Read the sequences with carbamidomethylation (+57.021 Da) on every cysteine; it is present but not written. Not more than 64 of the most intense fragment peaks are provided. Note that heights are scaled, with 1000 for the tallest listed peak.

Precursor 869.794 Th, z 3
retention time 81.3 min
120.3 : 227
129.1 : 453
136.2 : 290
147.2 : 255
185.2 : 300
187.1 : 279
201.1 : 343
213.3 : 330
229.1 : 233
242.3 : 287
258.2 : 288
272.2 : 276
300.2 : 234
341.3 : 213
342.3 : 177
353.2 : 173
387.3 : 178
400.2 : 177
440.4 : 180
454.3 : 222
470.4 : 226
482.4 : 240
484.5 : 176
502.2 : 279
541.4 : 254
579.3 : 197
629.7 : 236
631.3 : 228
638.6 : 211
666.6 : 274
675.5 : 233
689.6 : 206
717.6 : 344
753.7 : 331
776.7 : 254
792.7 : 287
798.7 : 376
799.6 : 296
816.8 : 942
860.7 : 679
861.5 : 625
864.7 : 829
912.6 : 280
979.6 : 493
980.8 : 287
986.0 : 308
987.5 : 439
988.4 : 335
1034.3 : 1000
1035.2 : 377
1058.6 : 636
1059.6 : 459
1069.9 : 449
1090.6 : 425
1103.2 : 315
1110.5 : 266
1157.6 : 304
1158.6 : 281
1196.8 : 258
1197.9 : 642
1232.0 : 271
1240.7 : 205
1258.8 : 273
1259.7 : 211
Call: EVLKAPLDLPDSATVADLQEAFHK, 0.99
PTMs: none | Elemental formula: C117H187N29O38 | Theoretical neutral mass: 2606.3592 Da | Intensity explained: 43% | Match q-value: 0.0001 | Residues the ladder does not order: E1-V2, L3-K4, L7-L9, P10-A13, D17-Q19, A21-H23
Assignments:
y1	147.2
y4	502.2
y5	631.3
y8	987.5
y9	1058.6
y10	1157.6
y10^2+	579.3
y11	1258.8
y18^2+	986.0
y19^2+	1034.3
y20^2+	1069.9
b2	229.1
b4	470.4
b5	541.4
b6	638.6
b9	979.6
b13^2+	675.5
y1-18	129.1
y11-18	1240.7
b13-18^2+	666.6
a2	201.1
F immonium	120.3
b9 M+1	980.8
y8 M+1	988.4
y9 M+1	1059.6
y10 M+1	1158.6
y11 M+1	1259.7

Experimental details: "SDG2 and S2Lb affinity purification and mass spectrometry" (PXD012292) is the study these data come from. Sample from Arabidopsis thaliana. Experimental condition: material: seedlings; time: 10 days old. Protease: trypsin. MS/MS acquired on Orbitrap Fusion. Low-resolution MS/MS; allow 0.5 m/z on fragment masses.